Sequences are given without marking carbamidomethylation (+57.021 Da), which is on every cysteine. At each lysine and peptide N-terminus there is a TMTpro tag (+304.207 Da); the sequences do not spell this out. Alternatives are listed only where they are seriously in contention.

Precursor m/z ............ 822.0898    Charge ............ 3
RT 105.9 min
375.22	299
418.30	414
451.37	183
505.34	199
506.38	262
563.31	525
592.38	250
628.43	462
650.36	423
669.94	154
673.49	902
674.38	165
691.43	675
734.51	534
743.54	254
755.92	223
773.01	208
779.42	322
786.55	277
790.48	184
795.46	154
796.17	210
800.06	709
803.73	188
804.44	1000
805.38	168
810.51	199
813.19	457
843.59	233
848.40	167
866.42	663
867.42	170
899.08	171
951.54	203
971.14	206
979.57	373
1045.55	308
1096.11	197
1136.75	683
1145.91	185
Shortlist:
* SAPLPLENETEISESGMTVR | 0.99
PTMs: only the fixed ones | Precursor mass error: -0.5 ppm | Share of listed intensity explained: 60% | Backbone bonds with an ion: 10 of 19 | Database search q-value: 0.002 | From protein: Centrosomal protein of 170 kDa (CEP170, Q5SW79) | Residues: 607-626 | Observed mass: 2463.248 Da | Termini: one end was not made by the enzyme | Order not shown by the fragments: S1-L4, P5-E11
Labelled peaks: 375.22 is y3, 506.38 is y4, 563.31 is y5, 650.36 is y6, 669.94 is y12^2 or b10-H2O^2, 673.49 is b4, 674.38 is b4 13C, 734.51 is b11-H2O^2, 743.54 is b11^2, 779.42 is y7, 800.06 is b12^2, 843.59 is b13^2, 848.40 is y8-H2O or y15^2, 866.42 is y8, 867.42 is y8 13C, 899.08 is b14-H2O^2, 951.54 is b15^2, 971.14 is b16-H2O^2, 979.57 is y9, 1045.55 is b17^2, 1096.11 is b18^2, 1136.75 is b19-H2O^2, 1145.91 is b19^2

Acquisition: The origin of the sample is Homo sapiens. Sample details: strain: HEK293; material: streptavidin pulldown of cell lysate; extract: biotinylated proteins (BASU proximity labelling, streptavidin enrichment); mixed conditions: ZIKV sfRNA-BoxB or control RNA motif, Zika virus or mock infection. Proteolysis: trypsin. Acquisition: CID on Q Exactive HF. Expect fragment mass errors of up to 0.5 m/z.